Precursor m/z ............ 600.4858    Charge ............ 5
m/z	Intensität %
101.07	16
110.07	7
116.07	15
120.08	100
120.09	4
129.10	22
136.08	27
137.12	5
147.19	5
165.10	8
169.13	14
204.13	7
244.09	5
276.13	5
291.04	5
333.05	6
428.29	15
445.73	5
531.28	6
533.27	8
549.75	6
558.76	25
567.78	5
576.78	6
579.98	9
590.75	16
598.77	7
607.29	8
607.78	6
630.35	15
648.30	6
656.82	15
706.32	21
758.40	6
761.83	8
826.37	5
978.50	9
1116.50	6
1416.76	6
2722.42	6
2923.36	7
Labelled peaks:
- y3 +HK(+8)K(+8), 428.29
- y8, 978.50
- y9²⁺ +S, 533.27
- y10²⁺ +S, 576.78
- y13²⁺ +GSD, 706.32
- b4, 531.28
- b5 +V, 630.35
- b6 +Q, 758.40
- b9 +DQD, 1116.50
- b9²⁺, 558.76
- b10²⁺ +P, 607.29
- b11²⁺ +V, 656.82
- y1-H2O, 137.12
- y10-H2O²⁺, 567.78
- y14-NH3²⁺, 761.83
- b9-H2O²⁺, 549.75
- b10-NH3²⁺, 598.77
- b11-NH3²⁺, 648.30
- QD internal, 244.09
- FQ internal, 276.13
- Q immonium, 101.07
- H immonium, 110.07
- F immonium, 120.08
- Y immonium, 136.08
First choice: K(+8)HQEVQDQDPVFQGSDSSGYQSDHK(+8)K(+8)
P(correct): 90%
Modifications: a heavy SILAC label on K1, a heavy SILAC label on K25 and a heavy SILAC label on K26
Molecular formula: C107[13C]18H188N32[15N]6O47
Theoretical neutral mass: 2997.3915 Da
Mass error: +0.4 ppm
Share of listed intensity explained: 70%
Bond coverage: 11 of 25
Source protein: DNA-directed RNA polymerase I subunit RPA43 (POLR1F, Q3B726)
Protein's organism: Homo sapiens
Observed mass: 2997.393 Da
Stretches of unproven order: K1-E4, D7-D9, F12-Q13, G14-D16, G19-D23, H24-K26

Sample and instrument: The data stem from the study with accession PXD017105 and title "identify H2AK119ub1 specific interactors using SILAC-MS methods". The sample was taken from Homo sapiens. Digestion: trypsin. The fragmentation method was HCD, and the measurements were made on Q Exactive.